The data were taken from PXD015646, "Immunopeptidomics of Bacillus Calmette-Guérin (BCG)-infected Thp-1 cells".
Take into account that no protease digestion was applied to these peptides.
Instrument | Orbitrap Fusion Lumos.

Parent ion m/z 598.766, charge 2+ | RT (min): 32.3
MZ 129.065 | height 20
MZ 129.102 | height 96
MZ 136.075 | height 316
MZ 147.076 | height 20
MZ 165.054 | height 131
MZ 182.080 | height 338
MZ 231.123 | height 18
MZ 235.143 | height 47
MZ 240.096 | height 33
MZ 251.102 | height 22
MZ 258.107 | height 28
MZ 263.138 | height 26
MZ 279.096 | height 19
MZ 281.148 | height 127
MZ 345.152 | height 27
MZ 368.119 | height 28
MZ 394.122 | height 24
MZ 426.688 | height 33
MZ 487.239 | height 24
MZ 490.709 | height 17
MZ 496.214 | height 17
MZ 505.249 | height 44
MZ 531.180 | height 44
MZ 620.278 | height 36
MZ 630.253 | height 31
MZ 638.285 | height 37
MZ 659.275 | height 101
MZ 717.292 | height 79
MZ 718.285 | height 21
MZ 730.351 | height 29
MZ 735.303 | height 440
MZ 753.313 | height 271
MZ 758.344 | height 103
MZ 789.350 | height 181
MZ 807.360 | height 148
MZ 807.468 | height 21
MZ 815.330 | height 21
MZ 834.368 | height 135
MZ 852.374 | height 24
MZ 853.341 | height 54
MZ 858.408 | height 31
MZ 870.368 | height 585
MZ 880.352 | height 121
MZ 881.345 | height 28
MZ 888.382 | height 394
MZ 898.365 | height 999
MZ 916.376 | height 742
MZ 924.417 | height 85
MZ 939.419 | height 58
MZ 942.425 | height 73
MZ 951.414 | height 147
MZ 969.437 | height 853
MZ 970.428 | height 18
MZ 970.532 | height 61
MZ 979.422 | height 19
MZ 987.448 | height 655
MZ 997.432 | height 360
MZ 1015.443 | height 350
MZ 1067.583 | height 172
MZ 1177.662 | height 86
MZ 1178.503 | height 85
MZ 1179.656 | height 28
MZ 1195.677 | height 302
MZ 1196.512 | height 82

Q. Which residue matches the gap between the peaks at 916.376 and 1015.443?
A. Delta = 99.067; match: valine (V) (residue mass 99.068).

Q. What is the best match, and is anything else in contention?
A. EQKHDDYVY (prob. 99%)

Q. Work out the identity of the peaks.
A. 136.075 -> Imm-Y; 182.080 -> y1; 240.096 -> b2-H2O; 251.102 -> DY-CO internal; 258.107 -> b2; 263.138 -> y2-H2O; 279.096 -> DY internal; 281.148 -> y2; 368.119 -> HDD internal; 394.122 -> DDY internal; 496.214 -> KHDD internal; 505.249 -> b4-H2O; 531.180 -> HDDY internal; 620.278 -> b5-H2O; 638.285 -> b5; 735.303 -> b6-H2O; 753.313 -> b6; 888.382 -> a7; 898.365 -> b7-H2O; 916.376 -> b7; 939.419 -> y7; 987.448 -> a8; 997.432 -> b8-H2O; 1015.443 -> b8; 1196.512 -> prec

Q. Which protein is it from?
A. Probable RNA polymerase II nuclear localization protein SLC7A6OS (SLC7A6OS, Q96CW6, Homo sapiens), residues 190 to 198.

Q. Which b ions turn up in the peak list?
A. b2, b5, b6, b7 and b8.